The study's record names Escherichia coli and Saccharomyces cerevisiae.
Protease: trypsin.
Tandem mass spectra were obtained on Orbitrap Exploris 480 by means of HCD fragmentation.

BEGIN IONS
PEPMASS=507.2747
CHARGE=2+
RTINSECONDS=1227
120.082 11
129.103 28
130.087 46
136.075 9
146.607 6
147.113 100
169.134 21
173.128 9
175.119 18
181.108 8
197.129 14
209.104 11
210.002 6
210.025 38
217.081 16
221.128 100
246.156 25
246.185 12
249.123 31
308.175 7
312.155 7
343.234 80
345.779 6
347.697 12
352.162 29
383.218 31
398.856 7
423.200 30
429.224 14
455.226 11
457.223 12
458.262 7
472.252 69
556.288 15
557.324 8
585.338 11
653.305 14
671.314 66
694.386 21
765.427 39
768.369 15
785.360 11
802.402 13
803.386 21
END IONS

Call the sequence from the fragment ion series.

Converting the precursor at m/z 507.2747 (2+) to neutral mass gives 1012.535 Da.

y ladder, read from the C-terminal end, beginning with water plus a proton (19.018):
y1 147.113: +128.095 = K
y2 246.185: +99.072 = V
y3 343.234: +97.049 = P
y4 458.262: +115.028 = D
y5 557.324: +99.062 = V
y6 694.386: +137.062 = H
y7 765.427: +71.041 = A
The gap from the last y ion to the whole peptide (MH+) is 248.12, which corresponds to a gap (could be F + T, in either order)

b series (read from the N-terminus; start 1.007, a proton):
b2 249.123: +248.116 = a gap (could be F + T, in either order)
b4 457.223: +208.100 = a gap (could be A + H, in either order)
b5 556.288: +99.065 = V
b6 671.314: +115.026 = D
b7 768.369: +97.055 = P
From the last b ion up to MH+ less water: 227.16 = a gap (could be K + V, in either order)

Result: [gap 248.116]AHVDPVK, incomplete where a mass is shown.

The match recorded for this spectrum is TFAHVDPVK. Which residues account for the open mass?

Gap 248.116 -> TF (248.116)
Whole peptide: calculated 1012.534 Da, measured 1012.535.

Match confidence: 99%
Ion assignments: 120.082 imm(F); 129.103 y1-H2O; 130.087 y1-NH3; 147.113 y1; 169.134 internal PV-CO; 181.108 internal AH-CO; 197.129 internal PV; 209.104 internal AH; 221.128 a2; 246.185 y2; 249.123 b2; 308.175 internal AHV; 312.155 internal VDP; 343.234 y3; 347.697 y6 2+; 352.162 internal HVD; 383.218 y7 2+; 423.200 internal AHVD; 429.224 a4; 457.223 b4; 458.262 y4; 556.288 b5; 557.324 y5; 653.305 b6-H2O; 671.314 b6; 694.386 y6; 765.427 y7; 768.369 b7